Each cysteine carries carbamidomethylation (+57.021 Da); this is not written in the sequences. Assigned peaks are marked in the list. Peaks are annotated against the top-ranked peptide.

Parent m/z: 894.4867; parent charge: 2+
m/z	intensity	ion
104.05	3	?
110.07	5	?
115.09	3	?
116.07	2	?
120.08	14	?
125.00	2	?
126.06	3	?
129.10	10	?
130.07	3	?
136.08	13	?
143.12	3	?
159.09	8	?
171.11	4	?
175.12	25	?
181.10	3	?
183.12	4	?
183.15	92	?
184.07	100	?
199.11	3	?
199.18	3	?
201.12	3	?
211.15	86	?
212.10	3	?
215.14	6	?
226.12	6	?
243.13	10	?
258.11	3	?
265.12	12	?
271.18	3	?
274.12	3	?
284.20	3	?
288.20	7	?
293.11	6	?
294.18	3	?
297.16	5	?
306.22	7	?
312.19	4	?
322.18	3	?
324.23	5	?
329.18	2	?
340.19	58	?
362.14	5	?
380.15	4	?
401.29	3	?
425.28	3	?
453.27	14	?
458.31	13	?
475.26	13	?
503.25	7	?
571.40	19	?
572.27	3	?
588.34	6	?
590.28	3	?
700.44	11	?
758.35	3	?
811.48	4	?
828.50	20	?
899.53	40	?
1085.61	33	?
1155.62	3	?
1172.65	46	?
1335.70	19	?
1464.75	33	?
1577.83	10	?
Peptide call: no reliable match

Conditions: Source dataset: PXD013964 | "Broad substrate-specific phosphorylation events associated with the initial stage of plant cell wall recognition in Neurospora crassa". The sample is from Neurospora crassa. Recorded for this sample: strain: FGSC 2489; genotype: wild type; medium: Vogel's salts, pre-grown on 2% sucrose; treatment: cellobiose; dose: 0.5%; time: 2 minute. The peptides result from digestion with trypsin. The mass spectrometer used for acquisition was Q Exactive.